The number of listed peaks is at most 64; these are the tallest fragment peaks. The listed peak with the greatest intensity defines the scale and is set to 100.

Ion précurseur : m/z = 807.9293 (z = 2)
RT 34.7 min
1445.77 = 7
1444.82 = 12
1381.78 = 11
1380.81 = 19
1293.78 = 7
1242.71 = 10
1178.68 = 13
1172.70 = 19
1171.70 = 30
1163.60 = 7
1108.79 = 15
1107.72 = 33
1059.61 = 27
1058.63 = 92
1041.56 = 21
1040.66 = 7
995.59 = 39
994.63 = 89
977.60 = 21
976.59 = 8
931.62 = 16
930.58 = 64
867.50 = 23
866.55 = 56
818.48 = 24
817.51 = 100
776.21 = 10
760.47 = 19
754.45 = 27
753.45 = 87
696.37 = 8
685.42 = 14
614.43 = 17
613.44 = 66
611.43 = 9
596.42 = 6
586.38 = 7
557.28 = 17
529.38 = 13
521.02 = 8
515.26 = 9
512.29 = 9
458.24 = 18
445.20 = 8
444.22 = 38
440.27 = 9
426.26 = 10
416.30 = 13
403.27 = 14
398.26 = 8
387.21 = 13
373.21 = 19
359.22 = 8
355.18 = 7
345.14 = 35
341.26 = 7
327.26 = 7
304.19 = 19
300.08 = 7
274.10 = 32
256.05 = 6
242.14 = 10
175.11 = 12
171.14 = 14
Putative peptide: AVSDAIQLGM[Oxidation]PLVER (confidence 99%)
Elemental formula: C69H119N19O23S | Theoretical neutral mass: 1613.8447 Da | Intensity explained: 56% | Backbone bonds with an ion: 11 of 14 | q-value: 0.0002 | Order not fixed by the main ion series: A1-V2, S3-D4, P11-L12
Annotated peaks: b2+ (171.14) | y1+ (175.11) | y2+ (304.19) | a4+ (345.14) | b4-H2O+ (355.18) | b4+ (373.21) | y3+ (403.27) | a5+ (416.30) | b5-H2O+ (426.26) | b5+ (444.22) | b5+ isotope (445.20) | y9-H2O++ (521.02) | a6+ (529.38) | b6+ (557.28) | y10++ (586.38) | y5-NH3+ (596.42) | y5+ (613.44) | y5+ isotope (614.43) | b7+ (685.42) | y6+ (760.47) | y7+ (817.51) | y7+ isotope (818.48) | y8+ (930.58) | y8+ isotope (931.62) | y9-H2O+ (1040.66) | y9-NH3+ (1041.56) | y9+ (1058.63) | y9+ isotope (1059.61) | y10+ (1171.70) | y10+ isotope (1172.70) | y11+ (1242.71) | b13-H2O+ (1293.78) | y13+ (1444.82) | y13+ isotope (1445.77)

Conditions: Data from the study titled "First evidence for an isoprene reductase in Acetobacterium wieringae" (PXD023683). Experimental condition: organism: enrichment culture (Acetobacterium wieringae and Comamonas sp.); material: cells; medium: H2/bicarbonate minimal medium; treatment: no isoprene; time: 10 days. Digestion enzyme: trypsin. Which instrument and fragmentation? Orbitrap Fusion Lumos and HCD. Low-resolution MS/MS; allow 0.5 m/z on fragment masses.